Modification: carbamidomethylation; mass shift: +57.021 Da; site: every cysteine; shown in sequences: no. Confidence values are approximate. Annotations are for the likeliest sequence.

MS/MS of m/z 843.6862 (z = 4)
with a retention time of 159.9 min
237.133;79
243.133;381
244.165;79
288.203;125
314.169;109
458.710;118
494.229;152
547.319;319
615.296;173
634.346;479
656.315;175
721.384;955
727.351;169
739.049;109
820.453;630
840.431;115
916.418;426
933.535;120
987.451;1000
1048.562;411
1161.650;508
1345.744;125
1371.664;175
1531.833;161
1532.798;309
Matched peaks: b10 (987.451); y7 (721.384); y8 (820.453); y11 (1161.650); y6 (634.346); b9 (916.418); y10 (1048.562); b4(2+) (243.133); y5 (547.319); b14 (1371.664); b12(2+) (615.296); y15 (1531.833); b10(2+) (494.229); y2 (288.203); y9 (933.535); b9(2+) (458.710); internal-ALE (314.169); b2 (237.133)
Peptide candidates:
1. HVTFSTADGALEAAPAMGIADAILDLVSSGTTLR | 90%
Theoretical neutral mass: 3370.7079 Da
Cleavages seen: 15 of 33
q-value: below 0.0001
Measured neutral mass: 3370.716 Da
Order not fixed by the main ion series: H1-V2, T3-F4, S5-G9, L11-E12, P15-I19, A20-I23, G30-T32, L33-R34

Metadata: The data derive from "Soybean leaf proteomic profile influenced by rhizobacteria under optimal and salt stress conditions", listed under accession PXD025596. Derived from Glycine max. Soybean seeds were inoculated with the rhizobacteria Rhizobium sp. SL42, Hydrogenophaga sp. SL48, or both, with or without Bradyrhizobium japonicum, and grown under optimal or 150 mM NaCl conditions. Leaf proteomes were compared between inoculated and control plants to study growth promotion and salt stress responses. Sample conditions: material: leaf; setting: growth chamber, vermiculite; time: 28 days after planting. Protein digestion was performed with trypsin. Acquired on Q Exactive HF.